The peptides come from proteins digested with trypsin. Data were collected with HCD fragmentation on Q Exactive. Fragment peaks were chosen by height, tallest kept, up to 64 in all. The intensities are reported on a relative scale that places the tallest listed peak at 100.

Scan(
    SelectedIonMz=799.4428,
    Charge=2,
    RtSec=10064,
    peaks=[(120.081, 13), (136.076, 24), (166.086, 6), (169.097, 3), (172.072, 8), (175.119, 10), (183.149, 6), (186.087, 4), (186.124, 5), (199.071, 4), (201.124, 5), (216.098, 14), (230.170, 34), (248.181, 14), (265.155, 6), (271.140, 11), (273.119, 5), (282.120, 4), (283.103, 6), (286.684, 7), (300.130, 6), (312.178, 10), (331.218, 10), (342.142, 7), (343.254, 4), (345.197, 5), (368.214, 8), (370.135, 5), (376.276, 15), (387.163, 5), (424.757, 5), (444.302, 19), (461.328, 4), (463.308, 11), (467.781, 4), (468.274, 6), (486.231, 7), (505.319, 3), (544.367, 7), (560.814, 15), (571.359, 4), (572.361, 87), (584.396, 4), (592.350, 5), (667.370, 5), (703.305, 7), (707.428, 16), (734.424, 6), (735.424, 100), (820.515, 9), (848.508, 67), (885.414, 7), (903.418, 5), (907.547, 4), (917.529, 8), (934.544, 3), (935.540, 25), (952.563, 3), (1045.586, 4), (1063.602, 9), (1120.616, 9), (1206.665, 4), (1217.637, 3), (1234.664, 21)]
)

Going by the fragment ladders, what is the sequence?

The 2+ precursor ion, m/z 799.4428, has neutral mass 1596.871 Da.

With a proton (1.007) as the starting point, the b ladder from the N-terminus reads:
b1 331.218: +330.211 = T with the terminal +229.16
b2 444.302: +113.084 = L/I
b3 572.361: +128.059 = Q
b4 735.424: +163.063 = Y
b5 848.508: +113.084 = L/I
b6 935.540: +87.032 = S
b7 1063.602: +128.062 = Q
b8 1120.616: +57.014 = G
b9 1234.664: +114.048 = N
MH+ - H2O - last b ion: 345.20 = a gap, left open

Result: (+229.16)-TLQYLSQGN[345.20], incomplete where a mass is shown. I and L are not distinguished.

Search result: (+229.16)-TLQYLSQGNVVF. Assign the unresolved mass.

VVF weighs 345.205, for the gap of 345.20.
The whole peptide comes to 1596.871 Da, against 1596.871 measured.

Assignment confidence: 0.99
Annotated peaks: 120.081 = immonium F, 136.076 = immonium Y, 166.086 = y1, 172.072 = int. GN, 186.087 = int. QG, 201.124 = int. LS, 216.098 = int. SQ, 230.170 = tag ion, 265.155 = y2, 271.140 = int. GNV, 273.119 = int. SQG, 300.130 = int. QGN, 331.218 = b1, 387.163 = int. SQGN, 444.302 = b2, 544.367 = a3, 572.361 = b3, 707.428 = a4, 735.424 = b4, 820.515 = a5, 848.508 = b5, 907.547 = a6, 917.529 = b6-H2O, 935.540 = b6, 1045.586 = b7-H2O, 1063.602 = b7, 1120.616 = b8, 1206.665 = a9, 1217.637 = b9-NH3, 1234.664 = b9